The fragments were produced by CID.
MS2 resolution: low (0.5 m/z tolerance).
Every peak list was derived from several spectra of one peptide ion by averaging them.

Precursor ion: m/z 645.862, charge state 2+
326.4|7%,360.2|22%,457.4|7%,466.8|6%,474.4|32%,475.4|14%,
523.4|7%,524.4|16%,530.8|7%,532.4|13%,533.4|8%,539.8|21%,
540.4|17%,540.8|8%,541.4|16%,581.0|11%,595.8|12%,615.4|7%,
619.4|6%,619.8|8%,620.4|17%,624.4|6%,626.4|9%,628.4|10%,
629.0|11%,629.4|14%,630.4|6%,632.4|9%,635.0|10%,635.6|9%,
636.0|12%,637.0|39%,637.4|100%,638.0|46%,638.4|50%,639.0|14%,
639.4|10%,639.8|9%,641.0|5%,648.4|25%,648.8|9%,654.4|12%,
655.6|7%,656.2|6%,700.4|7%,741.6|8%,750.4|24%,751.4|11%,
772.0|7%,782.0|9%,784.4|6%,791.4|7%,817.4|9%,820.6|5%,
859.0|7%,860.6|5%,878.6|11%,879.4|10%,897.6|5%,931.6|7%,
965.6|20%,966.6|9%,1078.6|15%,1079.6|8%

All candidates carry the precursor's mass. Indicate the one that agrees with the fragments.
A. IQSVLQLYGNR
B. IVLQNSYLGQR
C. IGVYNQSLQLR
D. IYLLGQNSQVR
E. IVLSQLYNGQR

Option E, IVLSQLYNGQR.

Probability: 99%
Peaks accounted for:
360.2: y3 +GQR
474.4: y4 +N
637.4: y5 +Y
750.4: y6 +L
878.6: y7 +Q
965.6: y8 +S
1078.6: y9 +L
539.8: y9^2+
326.4: b3 +IVL
654.4: b6 +SQL
817.4: b7 +Y
931.6: b8 +N
457.4: y4-NH3
619.4: y5-H2O
620.4: y5-NH3
523.4: b5-H2O
524.4: b5-NH3
637.0: prec-H2O^2+
475.4: y4 13C
751.4: y6 13C
966.6: y8 13C
1079.6: y9 13C